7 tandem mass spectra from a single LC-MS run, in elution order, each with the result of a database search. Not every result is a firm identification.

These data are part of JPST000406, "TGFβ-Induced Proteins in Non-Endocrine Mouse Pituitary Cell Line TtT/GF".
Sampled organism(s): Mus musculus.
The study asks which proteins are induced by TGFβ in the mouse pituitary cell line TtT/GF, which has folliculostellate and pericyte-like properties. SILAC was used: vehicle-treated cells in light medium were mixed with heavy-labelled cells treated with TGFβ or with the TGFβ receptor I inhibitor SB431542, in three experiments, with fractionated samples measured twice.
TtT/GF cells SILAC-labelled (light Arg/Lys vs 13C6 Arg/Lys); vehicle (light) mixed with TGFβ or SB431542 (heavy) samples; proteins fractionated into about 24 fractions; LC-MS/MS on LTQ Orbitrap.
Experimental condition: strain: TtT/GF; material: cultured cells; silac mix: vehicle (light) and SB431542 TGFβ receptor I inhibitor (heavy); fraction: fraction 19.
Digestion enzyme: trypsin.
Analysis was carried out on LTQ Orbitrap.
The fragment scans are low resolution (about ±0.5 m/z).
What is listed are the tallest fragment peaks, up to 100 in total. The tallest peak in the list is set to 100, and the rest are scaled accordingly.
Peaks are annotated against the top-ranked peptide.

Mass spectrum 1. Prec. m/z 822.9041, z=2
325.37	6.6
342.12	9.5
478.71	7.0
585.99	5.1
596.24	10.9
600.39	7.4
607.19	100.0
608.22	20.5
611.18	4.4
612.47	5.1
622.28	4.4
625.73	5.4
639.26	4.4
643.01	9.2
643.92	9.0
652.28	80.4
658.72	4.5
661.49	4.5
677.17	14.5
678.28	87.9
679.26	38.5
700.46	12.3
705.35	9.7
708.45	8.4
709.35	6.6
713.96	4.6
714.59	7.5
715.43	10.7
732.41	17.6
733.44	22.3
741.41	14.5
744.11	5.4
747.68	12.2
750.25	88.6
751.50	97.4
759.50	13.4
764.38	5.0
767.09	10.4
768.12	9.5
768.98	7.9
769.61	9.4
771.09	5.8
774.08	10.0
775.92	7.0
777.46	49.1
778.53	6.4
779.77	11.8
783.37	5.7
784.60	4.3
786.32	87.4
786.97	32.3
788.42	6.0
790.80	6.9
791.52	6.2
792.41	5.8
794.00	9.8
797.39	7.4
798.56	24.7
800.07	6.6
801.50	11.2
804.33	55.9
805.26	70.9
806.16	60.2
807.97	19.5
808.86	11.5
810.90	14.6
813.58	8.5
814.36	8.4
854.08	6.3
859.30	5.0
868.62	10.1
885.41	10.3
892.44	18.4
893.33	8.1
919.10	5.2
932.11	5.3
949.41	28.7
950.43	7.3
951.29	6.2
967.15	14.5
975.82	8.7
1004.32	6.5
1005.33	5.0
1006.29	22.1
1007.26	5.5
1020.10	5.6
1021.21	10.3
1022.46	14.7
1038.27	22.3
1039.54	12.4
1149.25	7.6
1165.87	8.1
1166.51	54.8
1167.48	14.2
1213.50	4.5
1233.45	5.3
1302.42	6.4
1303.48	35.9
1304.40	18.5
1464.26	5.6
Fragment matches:
342.12,b3+
607.19,y6+
608.22,y6+ 13C
611.18,a5+
622.28,b5-NH3+
639.26,b5+
652.28,y12++
678.28,y7+
679.26,y7+ 13C
791.52,y8+
813.58,precursor-H2O++
854.08,b7+
892.44,y9+
893.33,y9+ 13C
949.41,b8-H2O+
967.15,b8+
1006.29,y10+
1007.26,y10+ 13C
1021.21,b9-NH3+
1038.27,b9+
1166.51,y11+
1167.48,y11+ 13C
1302.42,b12-H2O+
1303.48,y12+
1304.40,y12+ 13C
Best match: NNIHC[+57.0215]NTIAPNAGSR[+6.0201]
Match confidence: 99%
PTMs: carbamidomethylation on C5 and a heavy SILAC label on R15
Source protein: Peroxisomal multifunctional enzyme type 2 (Hsd17b4, P51660)
Taxon: Mus musculus

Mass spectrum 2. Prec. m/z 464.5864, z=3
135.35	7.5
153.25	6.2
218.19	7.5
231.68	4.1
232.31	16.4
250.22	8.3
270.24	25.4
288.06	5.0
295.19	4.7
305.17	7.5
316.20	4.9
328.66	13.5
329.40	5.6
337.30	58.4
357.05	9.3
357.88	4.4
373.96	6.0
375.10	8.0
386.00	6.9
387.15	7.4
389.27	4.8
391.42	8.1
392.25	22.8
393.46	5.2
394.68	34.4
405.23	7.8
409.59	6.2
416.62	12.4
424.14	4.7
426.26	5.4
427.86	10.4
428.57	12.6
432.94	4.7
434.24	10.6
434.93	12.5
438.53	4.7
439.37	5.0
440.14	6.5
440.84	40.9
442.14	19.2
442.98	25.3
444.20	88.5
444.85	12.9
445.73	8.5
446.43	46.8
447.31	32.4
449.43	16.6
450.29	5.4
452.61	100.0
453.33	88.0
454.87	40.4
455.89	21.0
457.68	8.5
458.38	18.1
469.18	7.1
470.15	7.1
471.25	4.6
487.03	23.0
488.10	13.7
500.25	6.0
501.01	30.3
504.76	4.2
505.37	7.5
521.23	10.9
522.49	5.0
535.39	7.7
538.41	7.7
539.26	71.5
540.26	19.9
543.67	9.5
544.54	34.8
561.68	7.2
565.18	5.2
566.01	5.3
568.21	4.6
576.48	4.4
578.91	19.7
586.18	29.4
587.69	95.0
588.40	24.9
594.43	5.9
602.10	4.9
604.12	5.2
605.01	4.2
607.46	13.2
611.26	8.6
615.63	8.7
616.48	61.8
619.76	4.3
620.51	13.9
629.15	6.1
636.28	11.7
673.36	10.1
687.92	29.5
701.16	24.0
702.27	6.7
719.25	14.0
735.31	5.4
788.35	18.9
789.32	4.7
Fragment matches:
218.19,b2+
270.24,y5++
295.19,y3+
305.17,b3+
337.30,y6++
392.25,b4+ or y11+++
394.68,y7++
442.14,y4+
444.20,y8++
501.01,y9++
521.23,y5-H2O+
539.26,y5+
540.26,y5+ 13C
544.54,y10++
587.69,y11++
616.48,y12++
620.51,b12++
673.36,y6+
719.25,b7+
788.35,y7+
789.32,y7+ 13C
Best match: C[+57.0215]GSSLVDK[+6.0201]PFAAK[+6.0201]
Match confidence: 99%
PTMs: carbamidomethylation on C1, a heavy SILAC label on K8 and a heavy SILAC label on K13
Source protein: Four and a half LIM domains protein 2 (Fhl2, O70433)
Taxon: Mus musculus

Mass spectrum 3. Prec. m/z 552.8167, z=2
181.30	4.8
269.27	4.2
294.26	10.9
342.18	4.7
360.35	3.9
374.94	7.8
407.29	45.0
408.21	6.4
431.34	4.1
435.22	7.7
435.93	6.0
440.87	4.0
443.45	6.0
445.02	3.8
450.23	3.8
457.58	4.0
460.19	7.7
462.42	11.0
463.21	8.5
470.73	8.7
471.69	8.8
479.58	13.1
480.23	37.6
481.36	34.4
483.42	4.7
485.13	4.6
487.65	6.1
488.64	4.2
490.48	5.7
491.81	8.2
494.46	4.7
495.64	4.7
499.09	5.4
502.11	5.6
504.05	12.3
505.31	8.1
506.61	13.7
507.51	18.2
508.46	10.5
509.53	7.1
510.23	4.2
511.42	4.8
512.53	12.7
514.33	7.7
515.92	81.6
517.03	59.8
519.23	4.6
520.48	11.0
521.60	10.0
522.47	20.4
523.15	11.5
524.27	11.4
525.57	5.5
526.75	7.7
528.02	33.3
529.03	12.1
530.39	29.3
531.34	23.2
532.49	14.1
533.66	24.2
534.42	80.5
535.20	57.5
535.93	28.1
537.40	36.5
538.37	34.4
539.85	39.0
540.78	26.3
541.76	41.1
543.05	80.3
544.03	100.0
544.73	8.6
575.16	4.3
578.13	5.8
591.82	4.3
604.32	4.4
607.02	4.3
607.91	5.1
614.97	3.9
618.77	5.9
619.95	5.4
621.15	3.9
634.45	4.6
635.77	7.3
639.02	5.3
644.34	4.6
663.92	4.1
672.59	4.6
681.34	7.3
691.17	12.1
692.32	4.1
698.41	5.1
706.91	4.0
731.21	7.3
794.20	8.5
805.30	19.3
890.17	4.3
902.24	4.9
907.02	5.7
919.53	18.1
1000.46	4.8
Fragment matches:
181.30,y1+
294.26,y2+
407.29,y3+
408.21,y3+ 13C
520.48,y4+
544.03,precursor-H2O++
634.45,y5+
681.34,b7-NH3+
698.41,b7+
805.30,y7+
919.53,y8+
Best match: NANNGNLLLR[+6.0201]
Match confidence: 90%
PTMs: a heavy SILAC label on R10
Source protein: Lupus La protein homolog (Ssb, P32067)
Taxon: Mus musculus

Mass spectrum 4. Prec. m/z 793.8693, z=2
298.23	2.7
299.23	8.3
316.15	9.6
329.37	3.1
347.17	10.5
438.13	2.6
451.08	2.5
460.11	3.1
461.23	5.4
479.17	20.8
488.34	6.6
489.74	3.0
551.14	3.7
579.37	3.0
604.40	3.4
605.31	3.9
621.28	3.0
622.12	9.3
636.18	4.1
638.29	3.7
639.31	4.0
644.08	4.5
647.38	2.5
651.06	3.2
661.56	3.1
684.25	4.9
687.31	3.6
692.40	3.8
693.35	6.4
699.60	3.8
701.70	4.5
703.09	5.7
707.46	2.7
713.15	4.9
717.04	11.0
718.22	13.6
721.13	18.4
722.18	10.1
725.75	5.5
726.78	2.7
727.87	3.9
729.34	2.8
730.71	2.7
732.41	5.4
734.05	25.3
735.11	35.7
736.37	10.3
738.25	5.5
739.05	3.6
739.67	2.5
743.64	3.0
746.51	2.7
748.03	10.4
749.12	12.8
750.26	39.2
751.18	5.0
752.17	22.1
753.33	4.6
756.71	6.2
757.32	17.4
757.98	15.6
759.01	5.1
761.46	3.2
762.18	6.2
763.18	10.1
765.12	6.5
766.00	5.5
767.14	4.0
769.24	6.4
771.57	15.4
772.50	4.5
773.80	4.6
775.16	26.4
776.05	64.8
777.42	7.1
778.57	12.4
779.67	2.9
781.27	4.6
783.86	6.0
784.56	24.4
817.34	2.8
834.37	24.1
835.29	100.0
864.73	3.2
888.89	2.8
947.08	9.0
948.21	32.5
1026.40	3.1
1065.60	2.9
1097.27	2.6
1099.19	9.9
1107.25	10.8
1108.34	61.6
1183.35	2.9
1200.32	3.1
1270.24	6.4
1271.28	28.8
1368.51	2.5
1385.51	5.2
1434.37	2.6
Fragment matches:
316.15,y2+
451.08,a4+
479.17,b4+
622.12,b5-NH3+
651.06,y5+
721.13,y6-NH3+
722.18,y6-NH3+ 13C
734.05,b6-H2O+
735.11,b6-NH3+
738.25,y6+
752.17,b6+
753.33,b6+ 13C
784.56,precursor-H2O++
817.34,y7-H2O+
835.29,y7+
948.21,y8+
1099.19,b9+
1108.34,y9+
1183.35,b10-NH3+
1200.32,b10+
1271.28,b11+ or y10+
1368.51,y11-NH3+
1385.51,y11+
1434.37,b12+
Best match: NSNYC[+57.0215]LPSYTAYK[+6.0201]
Match confidence: 99%
PTMs: carbamidomethylation on C5 and a heavy SILAC label on K13
Source protein: Ubiquitin carboxyl-terminal hydrolase 15 (Usp15, Q8R5H1)
Taxon: Mus musculus

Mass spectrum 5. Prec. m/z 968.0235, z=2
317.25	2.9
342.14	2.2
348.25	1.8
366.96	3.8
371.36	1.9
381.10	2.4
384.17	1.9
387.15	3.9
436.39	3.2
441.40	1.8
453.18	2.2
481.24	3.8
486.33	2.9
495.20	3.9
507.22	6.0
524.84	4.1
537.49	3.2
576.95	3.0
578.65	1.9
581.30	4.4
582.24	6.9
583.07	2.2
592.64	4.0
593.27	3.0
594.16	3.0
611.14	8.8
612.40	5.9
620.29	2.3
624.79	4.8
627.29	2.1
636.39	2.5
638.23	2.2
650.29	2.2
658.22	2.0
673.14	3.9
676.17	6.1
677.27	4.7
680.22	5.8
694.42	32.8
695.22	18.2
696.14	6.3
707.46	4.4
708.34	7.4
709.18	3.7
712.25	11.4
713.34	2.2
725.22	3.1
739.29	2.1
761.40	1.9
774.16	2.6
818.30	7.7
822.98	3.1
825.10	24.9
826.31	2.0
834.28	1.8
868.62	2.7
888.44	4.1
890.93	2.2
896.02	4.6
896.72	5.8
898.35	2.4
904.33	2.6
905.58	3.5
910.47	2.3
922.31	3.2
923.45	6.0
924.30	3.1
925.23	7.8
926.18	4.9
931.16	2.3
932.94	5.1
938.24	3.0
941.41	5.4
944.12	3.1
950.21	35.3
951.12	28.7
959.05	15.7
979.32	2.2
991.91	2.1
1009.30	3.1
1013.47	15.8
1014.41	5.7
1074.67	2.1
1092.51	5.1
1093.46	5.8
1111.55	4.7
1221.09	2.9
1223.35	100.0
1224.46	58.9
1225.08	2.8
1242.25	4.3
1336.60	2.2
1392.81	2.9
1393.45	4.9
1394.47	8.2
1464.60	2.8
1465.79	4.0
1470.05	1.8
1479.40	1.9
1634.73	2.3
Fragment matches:
453.18,b5-H2O+
582.24,b7-NH3+
583.07,b7-NH3+ 13C
694.42,b8-H2O+
712.25,b8+
713.34,b8+ 13C
825.10,y7+
904.33,b10-H2O+
922.31,b10+
959.05,precursor-H2O++
1009.30,b11+
1013.47,y9+
1014.41,y9+ 13C
1092.51,b12-H2O+
1093.46,b12-NH3+
1223.35,y11+
1224.46,y11+ 13C
1336.60,y12+
1393.45,y13+
1464.60,y14+
1634.73,y16+
Best match: QATLGAGLPISTPC[+57.0215]TTVNK[+6.0201]
Match confidence: 99%
PTMs: carbamidomethylation on C14 and a heavy SILAC label on K19
Source protein: Acetyl-CoA acetyltransferase, mitochondrial (Acat1, Q8QZT1)
Taxon: Mus musculus

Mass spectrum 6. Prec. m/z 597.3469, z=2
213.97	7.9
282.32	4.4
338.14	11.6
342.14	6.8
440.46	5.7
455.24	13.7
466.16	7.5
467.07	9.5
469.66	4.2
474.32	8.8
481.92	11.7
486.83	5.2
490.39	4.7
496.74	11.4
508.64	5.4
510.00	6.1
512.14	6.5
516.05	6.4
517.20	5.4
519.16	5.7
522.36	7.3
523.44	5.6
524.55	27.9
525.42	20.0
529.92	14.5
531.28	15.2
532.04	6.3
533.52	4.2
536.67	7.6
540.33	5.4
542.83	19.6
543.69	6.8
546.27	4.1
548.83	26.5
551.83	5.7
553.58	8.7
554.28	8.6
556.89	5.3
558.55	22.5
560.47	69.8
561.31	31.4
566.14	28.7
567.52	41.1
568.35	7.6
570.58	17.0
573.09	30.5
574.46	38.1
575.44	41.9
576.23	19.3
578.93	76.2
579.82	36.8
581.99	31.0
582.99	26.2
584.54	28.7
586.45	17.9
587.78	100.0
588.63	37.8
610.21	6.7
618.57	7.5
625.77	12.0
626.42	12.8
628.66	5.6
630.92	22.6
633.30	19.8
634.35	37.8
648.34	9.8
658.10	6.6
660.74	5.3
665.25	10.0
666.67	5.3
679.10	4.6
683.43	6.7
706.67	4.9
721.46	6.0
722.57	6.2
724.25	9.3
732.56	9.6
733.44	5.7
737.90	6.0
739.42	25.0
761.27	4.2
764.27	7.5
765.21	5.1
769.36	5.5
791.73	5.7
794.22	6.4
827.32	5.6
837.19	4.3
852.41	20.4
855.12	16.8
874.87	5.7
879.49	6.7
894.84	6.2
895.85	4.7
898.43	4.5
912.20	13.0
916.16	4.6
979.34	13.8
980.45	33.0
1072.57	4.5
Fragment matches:
213.97,b2+
342.14,b3+
455.24,b4+
512.14,y4+
626.42,y5+
665.25,b6-NH3+
739.42,y6+
852.41,y7+
980.45,y8+
Best match: NVQILNMVTR[+6.0201]
Match confidence: 55%

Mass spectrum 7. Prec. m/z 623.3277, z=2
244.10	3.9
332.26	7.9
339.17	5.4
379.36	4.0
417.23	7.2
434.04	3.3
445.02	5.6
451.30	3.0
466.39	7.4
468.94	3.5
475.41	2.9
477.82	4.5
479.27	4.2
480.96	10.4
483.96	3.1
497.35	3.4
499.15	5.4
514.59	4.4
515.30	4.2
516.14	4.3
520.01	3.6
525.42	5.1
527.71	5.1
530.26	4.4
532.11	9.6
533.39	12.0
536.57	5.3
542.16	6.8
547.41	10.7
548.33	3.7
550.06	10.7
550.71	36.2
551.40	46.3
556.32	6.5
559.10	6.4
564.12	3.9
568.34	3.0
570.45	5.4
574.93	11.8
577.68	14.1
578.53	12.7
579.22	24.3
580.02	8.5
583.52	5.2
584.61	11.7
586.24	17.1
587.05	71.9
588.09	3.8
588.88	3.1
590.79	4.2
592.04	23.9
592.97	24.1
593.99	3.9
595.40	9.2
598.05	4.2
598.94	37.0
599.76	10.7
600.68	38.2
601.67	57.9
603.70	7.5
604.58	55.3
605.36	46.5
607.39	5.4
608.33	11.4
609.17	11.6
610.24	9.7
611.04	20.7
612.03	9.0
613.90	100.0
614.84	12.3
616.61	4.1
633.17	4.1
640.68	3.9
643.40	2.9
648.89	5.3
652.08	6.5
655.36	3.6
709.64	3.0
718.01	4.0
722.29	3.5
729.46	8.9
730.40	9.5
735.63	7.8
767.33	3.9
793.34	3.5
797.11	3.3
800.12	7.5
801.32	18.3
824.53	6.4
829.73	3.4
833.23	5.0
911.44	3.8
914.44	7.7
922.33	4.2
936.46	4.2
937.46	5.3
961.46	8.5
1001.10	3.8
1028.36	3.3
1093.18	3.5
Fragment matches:
417.23,a4+
499.15,b5-NH3+
516.14,b5+
530.26,y4+
586.24,b6-NH3+
613.90,precursor-H2O++
643.40,y5+
730.40,y6+
801.32,y7+
Best match: C[+57.0215]GNIASIMVFK[+6.0201]
Match confidence: 35%